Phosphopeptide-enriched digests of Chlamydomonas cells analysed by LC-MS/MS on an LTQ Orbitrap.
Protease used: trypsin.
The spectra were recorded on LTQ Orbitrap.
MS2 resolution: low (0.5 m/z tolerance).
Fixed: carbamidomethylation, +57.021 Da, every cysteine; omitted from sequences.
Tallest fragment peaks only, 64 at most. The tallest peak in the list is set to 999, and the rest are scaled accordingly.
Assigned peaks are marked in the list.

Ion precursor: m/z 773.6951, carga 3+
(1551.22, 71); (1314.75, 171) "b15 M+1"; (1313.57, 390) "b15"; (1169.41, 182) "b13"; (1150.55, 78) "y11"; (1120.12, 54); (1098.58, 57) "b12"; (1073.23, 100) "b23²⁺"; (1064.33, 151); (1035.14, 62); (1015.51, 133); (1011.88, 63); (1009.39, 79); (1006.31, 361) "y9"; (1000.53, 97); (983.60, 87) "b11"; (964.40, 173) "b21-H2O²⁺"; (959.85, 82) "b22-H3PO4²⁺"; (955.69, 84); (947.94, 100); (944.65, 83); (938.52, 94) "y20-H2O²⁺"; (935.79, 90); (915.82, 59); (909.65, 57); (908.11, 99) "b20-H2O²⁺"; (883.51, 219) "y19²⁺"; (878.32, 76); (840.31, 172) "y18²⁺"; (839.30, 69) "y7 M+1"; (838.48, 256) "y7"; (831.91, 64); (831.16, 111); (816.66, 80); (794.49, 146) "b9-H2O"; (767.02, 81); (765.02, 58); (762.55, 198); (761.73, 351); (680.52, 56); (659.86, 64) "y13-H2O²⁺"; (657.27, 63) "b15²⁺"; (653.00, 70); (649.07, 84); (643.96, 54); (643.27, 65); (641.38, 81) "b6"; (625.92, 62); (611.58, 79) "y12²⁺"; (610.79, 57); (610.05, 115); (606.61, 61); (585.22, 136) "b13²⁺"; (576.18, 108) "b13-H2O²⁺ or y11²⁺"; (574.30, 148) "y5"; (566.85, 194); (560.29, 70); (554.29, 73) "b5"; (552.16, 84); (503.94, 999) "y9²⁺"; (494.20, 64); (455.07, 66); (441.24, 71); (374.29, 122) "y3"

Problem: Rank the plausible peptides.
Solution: LLAQQSGGGGNDAGSPAS(+79.97)PSLAQR, fairly confident; alternatively LLAQQSGGGGNDAGSPASPS(+79.97)LAQR, doubtful